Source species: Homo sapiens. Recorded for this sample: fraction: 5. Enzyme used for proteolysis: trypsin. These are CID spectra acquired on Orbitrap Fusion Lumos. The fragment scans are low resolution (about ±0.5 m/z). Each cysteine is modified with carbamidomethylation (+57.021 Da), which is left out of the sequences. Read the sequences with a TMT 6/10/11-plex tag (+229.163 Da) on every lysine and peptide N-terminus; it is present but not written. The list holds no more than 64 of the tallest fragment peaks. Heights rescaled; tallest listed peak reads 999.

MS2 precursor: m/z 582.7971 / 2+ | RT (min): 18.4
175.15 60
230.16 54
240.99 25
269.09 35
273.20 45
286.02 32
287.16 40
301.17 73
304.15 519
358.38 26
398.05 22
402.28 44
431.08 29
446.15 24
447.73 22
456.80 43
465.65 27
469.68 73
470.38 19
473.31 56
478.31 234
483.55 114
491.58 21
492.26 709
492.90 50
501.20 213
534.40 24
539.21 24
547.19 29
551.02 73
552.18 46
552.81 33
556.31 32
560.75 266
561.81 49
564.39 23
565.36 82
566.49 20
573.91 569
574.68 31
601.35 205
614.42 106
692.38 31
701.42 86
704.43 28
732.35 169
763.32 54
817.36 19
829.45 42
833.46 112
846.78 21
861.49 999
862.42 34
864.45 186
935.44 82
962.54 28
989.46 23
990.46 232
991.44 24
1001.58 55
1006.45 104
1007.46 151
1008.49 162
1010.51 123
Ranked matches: {"ATAQMEER": "confident"}
Theoretical neutral mass: 1163.5808 Da; Precursor error: -1.0 ppm; Matched intensity: 50%; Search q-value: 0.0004; Neutral mass: 1163.580 Da
Explained peaks: 175.15 [y1+]; 273.20 [a1+]; 287.16 [y2-NH3+]; 301.17 [b1+]; 304.15 [y2+]; 402.28 [b2+]; 473.31 [b3+]; 547.19 [y4-NH3+]; 573.91 [prec-H2O++]; 601.35 [b4+]; 692.38 [y5+]; 704.43 [a5+]; 732.35 [b5+]; 763.32 [y6+]; 833.46 [a6+]; 861.49 [b6+]; 862.42 [b6+ M+1]; 864.45 [y7+]; 990.46 [b7+]; 991.44 [b7+ M+1]